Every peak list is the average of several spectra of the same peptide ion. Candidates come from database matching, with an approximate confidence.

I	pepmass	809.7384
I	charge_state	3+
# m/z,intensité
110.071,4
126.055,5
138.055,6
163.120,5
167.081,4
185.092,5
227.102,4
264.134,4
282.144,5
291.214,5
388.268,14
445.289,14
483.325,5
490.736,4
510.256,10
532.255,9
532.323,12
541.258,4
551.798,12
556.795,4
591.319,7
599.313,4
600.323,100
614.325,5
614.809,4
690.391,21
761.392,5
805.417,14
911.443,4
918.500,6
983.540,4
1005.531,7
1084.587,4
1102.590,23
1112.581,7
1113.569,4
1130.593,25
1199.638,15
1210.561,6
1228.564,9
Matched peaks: y1 +K[+144.1021] 291.21; y2 +P 388.27; y3 +G 445.29; y4 +S 532.32; y6 +GT 690.39; y7 +D 805.42; y8 +L 918.50; y9 +S 1005.53; y10 +P 1102.59; y10²⁺ 551.80; y11 +P 1199.64; y11²⁺ 600.32; b7 911.44; b10 +STE 1228.56; y10-H2O 1084.59; y11-H2O²⁺ 591.32; b8-H2O²⁺ 490.74; b9-H2O²⁺ 541.26; b10-H3PO4 1130.59; b10-H2O 1210.56; b11-H3PO4²⁺ 614.33; internal-PS-H2O 167.08; internal-PS 185.09; internal-EP 227.10; internal-PPS-H2O 264.13; internal-PPS 282.14; internal-PPSLD 510.26
ID: [+144.1021]-RLSSVS[+79.9663]GSTEPPSLDGTSGPK[+144.1021]
Confidence: long shot, 30%
Alternative assignments: [+144.1021]-RLSSVSGS[+79.9663]TEPPSLDGTSGPK[+144.1021] [long shot, 25%]; [+144.1021]-RLS[+79.9663]SVSGSTEPPSLDGTSGPK[+144.1021] [long shot, 25%]; [+144.1021]-RLSS[+79.9663]VSGSTEPPSLDGTSGPK[+144.1021] [long shot, 15%]
Same sequence; the site is what is uncertain.
Protein: Caskin-2 (Caskin2, Q8VHK1)
Position in protein: 872-892

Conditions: The sample originates from Mus musculus. Peptides were fragmented with HCD.